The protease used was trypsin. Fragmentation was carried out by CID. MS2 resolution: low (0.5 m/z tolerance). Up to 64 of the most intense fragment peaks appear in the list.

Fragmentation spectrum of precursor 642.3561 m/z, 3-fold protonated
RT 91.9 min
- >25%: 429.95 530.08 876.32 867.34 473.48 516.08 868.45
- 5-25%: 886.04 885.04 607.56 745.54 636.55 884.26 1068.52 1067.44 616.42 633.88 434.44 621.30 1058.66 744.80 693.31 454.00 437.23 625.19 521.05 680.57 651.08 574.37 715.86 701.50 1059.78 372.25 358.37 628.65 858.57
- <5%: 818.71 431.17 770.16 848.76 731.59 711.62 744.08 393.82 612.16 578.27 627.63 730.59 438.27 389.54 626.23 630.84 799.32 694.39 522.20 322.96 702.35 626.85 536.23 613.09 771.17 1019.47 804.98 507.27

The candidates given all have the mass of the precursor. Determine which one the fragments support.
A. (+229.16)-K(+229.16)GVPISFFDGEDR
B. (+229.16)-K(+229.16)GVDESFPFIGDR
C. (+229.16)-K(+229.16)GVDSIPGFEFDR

C, peptide (+229.16)-K(+229.16)GVDSIPGFEFDR.

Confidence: 99%
Annotation: 429.95 b4++ | 530.08 b6++ | 876.32 b12++ | 867.34 y7+ | 473.48 b5++ | 868.45 y7+ 13C | 636.55 precursor-H2O+++ | 1067.44 y9+ | 616.42 a2+ | 434.44 y7++ | 1058.66 b6+ | 744.80 b10++ | 437.23 y3+ | 680.57 b9++ | 1059.78 b6+ 13C | 858.57 b4+ | 438.27 y3+ 13C